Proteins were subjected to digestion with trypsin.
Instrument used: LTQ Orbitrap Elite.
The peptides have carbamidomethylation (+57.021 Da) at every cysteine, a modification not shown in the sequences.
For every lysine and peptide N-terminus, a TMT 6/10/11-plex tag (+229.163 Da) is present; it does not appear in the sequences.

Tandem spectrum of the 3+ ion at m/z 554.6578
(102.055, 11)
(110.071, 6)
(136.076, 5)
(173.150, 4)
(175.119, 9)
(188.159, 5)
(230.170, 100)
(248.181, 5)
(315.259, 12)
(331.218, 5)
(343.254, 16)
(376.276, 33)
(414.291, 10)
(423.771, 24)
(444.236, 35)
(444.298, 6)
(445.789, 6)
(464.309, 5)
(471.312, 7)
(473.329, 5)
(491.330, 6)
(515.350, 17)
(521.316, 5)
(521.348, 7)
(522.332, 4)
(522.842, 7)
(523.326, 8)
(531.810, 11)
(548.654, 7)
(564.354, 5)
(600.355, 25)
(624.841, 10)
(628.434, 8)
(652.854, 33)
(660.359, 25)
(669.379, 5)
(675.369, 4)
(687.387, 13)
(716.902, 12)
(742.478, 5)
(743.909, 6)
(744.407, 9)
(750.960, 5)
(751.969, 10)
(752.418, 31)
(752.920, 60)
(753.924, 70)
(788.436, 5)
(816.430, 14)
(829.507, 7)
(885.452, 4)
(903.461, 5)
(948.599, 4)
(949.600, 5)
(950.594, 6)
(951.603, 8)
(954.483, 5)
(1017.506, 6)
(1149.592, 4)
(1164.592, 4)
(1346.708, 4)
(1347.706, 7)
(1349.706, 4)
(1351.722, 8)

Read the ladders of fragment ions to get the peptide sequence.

The precursor at m/z 554.6578 with charge 3+ has a neutral mass of 1660.952 Da.

The b ladder begins at 1.007 (a proton) and is read from the N-terminus:
b1 343.254: +342.247 = L/I with the terminal +229.16
b2 414.291: +71.037 = A
b3 471.312: +57.021 = G
b4 600.355: +129.043 = E
b5 687.387: +87.032 = S
b6 816.430: +129.043 = E
b7 903.461: +87.031 = S
b8 1017.506: +114.045 = N
Taking water and the last b ion from MH+ leaves 626.44 = a gap, left open

Putting the steps together: LAGESESN{626.44}. This is not a full sequence. Read L as L or I.

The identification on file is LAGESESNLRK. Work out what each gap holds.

626.44 = LRK[TMT6plex] (calculated 626.443)
Total: 1660.951 Da calculated, 1660.952 Da from the precursor.

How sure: very high
Matched peaks:
376.28	y1
423.77	y5++
531.81	y7++
624.84	y9++
660.36	y10++
343.25	b1
414.29	b2
471.31	b3
600.36	b4
687.39	b5
816.43	b6
903.46	b7
1017.51	b8
515.35	y2-NH3
628.43	y3-NH3
742.48	y4-NH3
829.51	y5-NH3
669.38	b5-H2O
885.45	b7-H2O
315.26	a1
788.44	a6
548.65	precursor-H2O+++
102.06	imm. E
230.17	tag ion